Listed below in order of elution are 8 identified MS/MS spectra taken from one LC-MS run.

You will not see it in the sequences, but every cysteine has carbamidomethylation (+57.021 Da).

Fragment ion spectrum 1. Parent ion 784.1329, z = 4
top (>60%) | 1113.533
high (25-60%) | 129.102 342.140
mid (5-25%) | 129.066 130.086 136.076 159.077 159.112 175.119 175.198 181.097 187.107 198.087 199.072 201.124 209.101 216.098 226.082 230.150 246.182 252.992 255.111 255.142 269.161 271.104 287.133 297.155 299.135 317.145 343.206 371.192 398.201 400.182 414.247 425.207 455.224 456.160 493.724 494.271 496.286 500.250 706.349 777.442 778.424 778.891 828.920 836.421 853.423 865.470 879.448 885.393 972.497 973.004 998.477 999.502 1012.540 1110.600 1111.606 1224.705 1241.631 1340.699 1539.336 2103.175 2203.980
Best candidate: ENSETKDVTGQSVTTGGTVKPYFYEAAPR picked at isotope +1 (90%)
PTMs: none
Chemical formula: C136H210N36O49
Matched intensity: 39%
Bond coverage: 11 of 28
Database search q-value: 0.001
Stretches of unproven order: E1-Q11, S12-V13, T15-T18, P21-Y22, Y24-E25, A27-P28
Fragment assignments: 175.119 y1; 343.206 y3; 414.247 y4; 706.349 y6; 853.423 y7; 1113.533 y9; 1241.631 y10; 1340.699 y11; 828.920 y15++; 879.448 y16++; 972.497 y18++; 255.142 y2-NH3; 998.477 y8-H2O; 226.082 b2-H2O; 885.393 b8-H2O; 493.724 b9-H2O++; 216.098 a2; 287.133 internal TGQ; 317.145 internal TTGG; 136.076 Y immonium; 973.004 y18++ M+1

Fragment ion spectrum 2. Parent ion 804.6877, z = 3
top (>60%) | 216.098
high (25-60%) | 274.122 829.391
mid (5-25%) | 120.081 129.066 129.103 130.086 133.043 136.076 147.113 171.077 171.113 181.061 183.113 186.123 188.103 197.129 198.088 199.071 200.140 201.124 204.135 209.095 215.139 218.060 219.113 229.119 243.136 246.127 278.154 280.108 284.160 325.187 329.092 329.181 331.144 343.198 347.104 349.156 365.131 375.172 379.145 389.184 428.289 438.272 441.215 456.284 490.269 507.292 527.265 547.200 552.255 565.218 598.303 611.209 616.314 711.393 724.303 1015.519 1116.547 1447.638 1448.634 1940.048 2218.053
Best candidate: TNIEGCFAAGDCTGKPYQYMK picked at isotope +1 (90%)
PTMs: only the fixed ones
Chemical formula: C103H155N27O34S3
Matched intensity: 47%
Bond coverage: 7 of 20
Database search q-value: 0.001
Stretches of unproven order: T1-N2, E4-A9, G10-K15, P16-Q18
Fragment assignments: 147.113 y1; 278.154 y2; 441.215 y3; 829.391 y6; 1447.638 y12; 216.098 b2; 329.181 b3; 129.103 y1-H2O; 130.086 y1-NH3; 198.088 b2-H2O; 199.071 b2-NH3; 188.103 a2; 329.092 internal EGC-H2O; 347.104 internal EGC; 379.145 internal CFA; 389.184 internal PYQ; 120.081 F immonium; 133.043 C(cam) immonium; 136.076 Y immonium; 1448.634 y12 M+1

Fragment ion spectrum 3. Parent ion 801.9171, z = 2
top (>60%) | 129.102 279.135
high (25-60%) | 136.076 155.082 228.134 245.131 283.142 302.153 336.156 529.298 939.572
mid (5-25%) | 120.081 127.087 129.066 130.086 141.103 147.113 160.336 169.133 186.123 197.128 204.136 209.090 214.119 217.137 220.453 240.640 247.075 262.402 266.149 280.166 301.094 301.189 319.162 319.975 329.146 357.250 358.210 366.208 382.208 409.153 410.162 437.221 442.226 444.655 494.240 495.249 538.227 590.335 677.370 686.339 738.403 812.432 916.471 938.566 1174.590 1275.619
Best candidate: INVDMISQTAPIDGK picked at isotope +1 (99%)
PTMs: none
Chemical formula: C68H116N18O24S
Matched intensity: 26%
Bond coverage: 8 of 14
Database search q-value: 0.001
Stretches of unproven order: I1-N2, M5-I6, S7-A10, P11-I12
Fragment assignments: 147.113 y1; 204.136 y2; 319.162 y3; 529.298 y5; 916.471 y9; 1275.619 y12; 228.134 b2; 442.226 b4; 129.102 y1-H2O; 130.086 y1-NH3; 186.123 y2-H2O

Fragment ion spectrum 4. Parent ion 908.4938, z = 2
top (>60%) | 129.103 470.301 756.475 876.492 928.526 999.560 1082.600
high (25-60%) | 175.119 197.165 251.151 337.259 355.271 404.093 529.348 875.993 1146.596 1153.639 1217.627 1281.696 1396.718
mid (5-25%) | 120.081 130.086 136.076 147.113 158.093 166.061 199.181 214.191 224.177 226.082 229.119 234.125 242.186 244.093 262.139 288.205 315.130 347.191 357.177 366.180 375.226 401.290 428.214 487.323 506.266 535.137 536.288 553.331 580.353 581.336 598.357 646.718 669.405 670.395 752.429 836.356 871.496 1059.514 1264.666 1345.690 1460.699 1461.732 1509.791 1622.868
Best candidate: KLLDQAM(ox)AGDNIGALLR picked at isotope +1 (99%)
PTMs: oxidation on M7
Chemical formula: C77H135N23O25S
Matched intensity: 69%
Bond coverage: 13 of 16
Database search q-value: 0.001
Stretches of unproven order: K1-L2, N11-I12, G13-A14
Fragment assignments: 175.119 y1; 288.205 y2; 401.290 y3; 529.348 y5; 756.475 y7; 871.496 y8; 928.526 y9; 999.560 y10; 1146.596 y11; 1217.627 y12; 1345.690 y13; 1460.699 y14; 242.186 b2; 355.271 b3; 470.301 b4; 598.357 b5; 669.405 b6; 1059.514 b10; 158.093 y1-NH3; 1082.600 y11-CH4SO; 1153.639 y12-CH4SO; 1281.696 y13-CH4SO; 1396.718 y14-CH4SO; 224.177 b2-H2O; 337.259 b3-H2O; 580.353 b5-H2O; 581.336 b5-NH3; 752.429 b7-CH4SO; 1509.791 b15-H2O; 1622.868 b16-H2O; 214.191 a2; 875.993 p-CH4SO++; 229.119 internal LD; 244.093 internal DQ; 315.130 internal DQA; 357.177 internal LDQ; 428.214 internal LDQA; 876.492 p-CH4SO++ M+1

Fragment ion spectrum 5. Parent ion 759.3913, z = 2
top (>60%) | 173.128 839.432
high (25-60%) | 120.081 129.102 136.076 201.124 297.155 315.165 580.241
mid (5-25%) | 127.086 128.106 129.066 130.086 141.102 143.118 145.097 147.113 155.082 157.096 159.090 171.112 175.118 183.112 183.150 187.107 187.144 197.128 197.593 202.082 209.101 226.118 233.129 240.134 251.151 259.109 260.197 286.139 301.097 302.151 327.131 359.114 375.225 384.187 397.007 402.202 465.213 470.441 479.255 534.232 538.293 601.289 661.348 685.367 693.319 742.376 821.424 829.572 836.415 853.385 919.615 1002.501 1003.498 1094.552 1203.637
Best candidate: SINSLYPGFYDLK picked at isotope +1 (99%)
PTMs: none
Chemical formula: C72H105N15O21
Matched intensity: 64%
Bond coverage: 11 of 12
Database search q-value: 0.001
Stretches of unproven order: S1-I2
Fragment assignments: 147.113 y1; 260.197 y2; 375.225 y3; 538.293 y4; 685.367 y5; 742.376 y6; 839.432 y7; 1002.501 y8; 201.124 b2; 315.165 b3; 402.202 b4; 129.102 y1-H2O; 130.086 y1-NH3; 821.424 y7-H2O; 183.112 b2-H2O; 297.155 b3-H2O; 384.187 b4-H2O; 173.128 a2; 127.086 internal PG-CO; 155.082 internal PG; 202.082 internal NS; 302.151 internal PGF; 465.213 internal YPGF; 580.241 internal PGFYD; 120.081 F immonium; 136.076 Y immonium; 1003.498 y8 M+1

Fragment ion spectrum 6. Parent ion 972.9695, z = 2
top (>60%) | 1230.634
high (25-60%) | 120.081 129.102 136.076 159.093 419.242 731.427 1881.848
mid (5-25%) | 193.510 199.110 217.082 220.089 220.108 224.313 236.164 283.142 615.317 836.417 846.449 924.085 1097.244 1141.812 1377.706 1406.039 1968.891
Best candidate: YSTNTFPTWDLAQPFR picked at isotope +1 (90%)
PTMs: none
Chemical formula: C91H126N22O26
Matched intensity: 53%
Bond coverage: 5 of 15
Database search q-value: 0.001
Stretches of unproven order: Y1-T5, P7-W9, L11-Q13, P14-R16
Fragment assignments: 419.242 y3; 731.427 y6; 846.449 y7; 1230.634 y10; 1377.706 y11; 199.110 internal PT; 120.081 F immonium; 136.076 Y immonium; 159.093 W immonium

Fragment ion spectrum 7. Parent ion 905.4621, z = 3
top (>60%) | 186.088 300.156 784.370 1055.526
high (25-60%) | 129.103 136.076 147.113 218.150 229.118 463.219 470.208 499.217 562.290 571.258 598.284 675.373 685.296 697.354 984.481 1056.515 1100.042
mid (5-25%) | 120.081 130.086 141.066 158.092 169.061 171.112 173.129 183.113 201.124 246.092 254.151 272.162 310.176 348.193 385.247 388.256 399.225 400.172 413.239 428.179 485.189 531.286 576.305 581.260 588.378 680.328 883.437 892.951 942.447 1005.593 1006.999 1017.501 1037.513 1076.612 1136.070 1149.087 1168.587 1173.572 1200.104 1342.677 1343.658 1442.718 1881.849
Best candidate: IDALYVPTDNAVVSSIATVVNTCYK picked at isotope +1 (98%)
PTMs: only the fixed ones
Chemical formula: C120H193N29O40S
Matched intensity: 63%
Bond coverage: 17 of 24
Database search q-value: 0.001
Stretches of unproven order: I1-D2, P7-A11
Fragment assignments: 147.113 y1; 310.176 y2; 470.208 y3; 571.258 y4; 685.296 y5; 784.370 y6; 883.437 y7; 984.481 y8; 1055.526 y9; 1168.587 y10; 1342.677 y12; 229.118 b2; 300.156 b3; 413.239 b4; 576.305 b5; 675.373 b6; 1173.572 b11; 129.103 y1-H2O; 130.086 y1-NH3; 1037.513 y9-H2O; 201.124 a2; 272.162 a3; 385.247 a4; 158.092 internal NA-CO; 171.112 internal AV; 186.088 internal NA; 348.193 internal ALY; 428.179 internal PTDN; 463.219 internal DALY; 499.217 internal PTDNA; 598.284 internal PTDNAV; 136.076 Y immonium

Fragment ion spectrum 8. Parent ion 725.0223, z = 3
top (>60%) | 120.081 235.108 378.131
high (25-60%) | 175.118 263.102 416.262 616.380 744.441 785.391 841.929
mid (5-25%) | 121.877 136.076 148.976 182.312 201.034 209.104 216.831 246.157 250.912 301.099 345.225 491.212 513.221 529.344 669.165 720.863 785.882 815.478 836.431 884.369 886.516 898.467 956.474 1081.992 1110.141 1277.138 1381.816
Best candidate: DFDLIEANEAFAAQSIAVAR plus a sodium ion in place of a proton (+21.982 Da), site not determined (90%)
Fragment assignments: 175.118 y1; 246.157 y2; 345.225 y3; 416.262 y4; 529.344 y5; 616.380 y6; 744.441 y7; 815.478 y8; 886.516 y9; 720.863 y14++; 785.391 y15++; 841.929 y16++; 898.467 y17++; 263.102 b2; 378.131 b3; 491.212 b4; 235.108 a2; 120.081 F immonium

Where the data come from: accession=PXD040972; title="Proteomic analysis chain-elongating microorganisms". A chain-elongating enrichment culture dominated by Clostridium kluyveri was grown in batch bioreactors with ethanol as the only substrate (or with added acetate or butyrate) to test whether the catabolic stoichiometry shifts, for example to direct ethanol-to-hexanoate conversion. Whole-cell shotgun proteomics compared biomass from the inoculum with samples taken at the start of later metabolic phases of the ethanol-only batch, each injected in technical replicate. Recorded for this sample: organism: Clostridium kluyveri-dominated enrichment culture; material: cell pellet; medium: mineral medium. For digestion, trypsin was used. Acquisition: HCD on Q Exactive.